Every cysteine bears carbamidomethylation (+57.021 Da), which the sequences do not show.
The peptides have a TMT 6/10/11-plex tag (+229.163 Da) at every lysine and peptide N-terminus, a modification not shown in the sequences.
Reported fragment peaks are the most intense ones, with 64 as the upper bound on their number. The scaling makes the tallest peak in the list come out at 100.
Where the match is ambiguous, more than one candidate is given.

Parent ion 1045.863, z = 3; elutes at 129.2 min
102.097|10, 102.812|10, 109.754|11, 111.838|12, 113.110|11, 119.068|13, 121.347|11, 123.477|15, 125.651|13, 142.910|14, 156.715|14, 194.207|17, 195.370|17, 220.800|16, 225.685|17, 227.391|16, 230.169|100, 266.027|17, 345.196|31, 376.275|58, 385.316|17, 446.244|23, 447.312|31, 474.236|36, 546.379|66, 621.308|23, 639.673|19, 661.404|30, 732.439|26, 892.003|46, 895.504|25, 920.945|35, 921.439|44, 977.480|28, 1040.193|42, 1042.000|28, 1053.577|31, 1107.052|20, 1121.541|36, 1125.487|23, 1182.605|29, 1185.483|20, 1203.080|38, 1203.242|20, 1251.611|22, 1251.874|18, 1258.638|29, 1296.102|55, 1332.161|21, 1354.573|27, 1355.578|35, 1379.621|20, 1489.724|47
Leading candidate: DEFTNTCAADKEIESAYADVAK
Est. probability: 99%
Mods: only the fixed ones; Elemental formula: C127[13C]12H218N29[15N]3O47S; Explained intensity: 52%; Cleavages seen: 13 of 21; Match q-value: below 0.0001; Measured neutral mass: 3134.567 Da; Order not shown by the fragments: T4-D10, K11-E12, S15-A16
Explained peaks:
230.169 → cleaved tag
546.379 → y3+
376.275 → y1+
921.439 → b12++ isotope
1040.193 → p-NH3+++
474.236 → b2+
1355.578 → b10+ isotope
920.945 → b12++
1053.577 → y8+
345.196 → b1+
447.312 → y2+
661.404 → y4+
1182.605 → y9+
1042.000 → b14++
977.480 → b13++
1354.573 → b10+
732.439 → y5+
895.504 → y6+
446.244 → a2+
621.308 → b3+

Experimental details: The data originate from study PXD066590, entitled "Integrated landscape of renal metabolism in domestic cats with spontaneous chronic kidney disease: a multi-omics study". Species sampled: Felis catus. The sample: material: kidney cortex. Digestion protease: trypsin. Which instrument? Orbitrap Fusion Lumos.